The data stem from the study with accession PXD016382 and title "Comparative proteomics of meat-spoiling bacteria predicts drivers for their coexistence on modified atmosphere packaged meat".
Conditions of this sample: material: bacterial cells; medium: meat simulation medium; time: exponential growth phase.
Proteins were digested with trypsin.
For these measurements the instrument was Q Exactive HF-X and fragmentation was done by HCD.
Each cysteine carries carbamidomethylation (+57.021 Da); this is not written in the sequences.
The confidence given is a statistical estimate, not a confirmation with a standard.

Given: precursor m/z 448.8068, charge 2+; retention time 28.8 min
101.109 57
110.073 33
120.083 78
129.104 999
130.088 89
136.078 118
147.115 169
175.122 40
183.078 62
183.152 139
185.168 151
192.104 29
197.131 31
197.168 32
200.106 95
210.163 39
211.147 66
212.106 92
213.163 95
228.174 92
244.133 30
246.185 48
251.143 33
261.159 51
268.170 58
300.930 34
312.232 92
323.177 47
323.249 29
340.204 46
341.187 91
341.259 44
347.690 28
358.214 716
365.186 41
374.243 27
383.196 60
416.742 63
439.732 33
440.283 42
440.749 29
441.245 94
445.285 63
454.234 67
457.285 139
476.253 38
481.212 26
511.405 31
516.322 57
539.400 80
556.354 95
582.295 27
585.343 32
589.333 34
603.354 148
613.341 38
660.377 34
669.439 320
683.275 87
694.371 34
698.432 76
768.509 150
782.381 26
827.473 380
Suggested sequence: KVIVVPNK
Estimated probability: 0.99
Lower-ranked matches: none found
Mods: none | Elemental formula: C42H77N11O10 | Calculated monoisotopic mass: 895.5855 Da | Organism: Brochothrix thermosphacta | Observed mass: 895.599 Da
What each peak is:
101.11	a1
129.10	y1-H2O
130.09	y1-NH3
147.12	y1
210.16	b2-H2O
211.15	b2-NH3
228.17	b2
244.13	y2-NH3
261.16	y2
312.23	internal-VIV
323.25	b3-H2O
340.20	y3-H2O
341.19	y3-NH3
341.26	b3
358.21	y3
457.29	y4
511.41	a5
539.40	b5
556.35	y5
669.44	y6
768.51	y7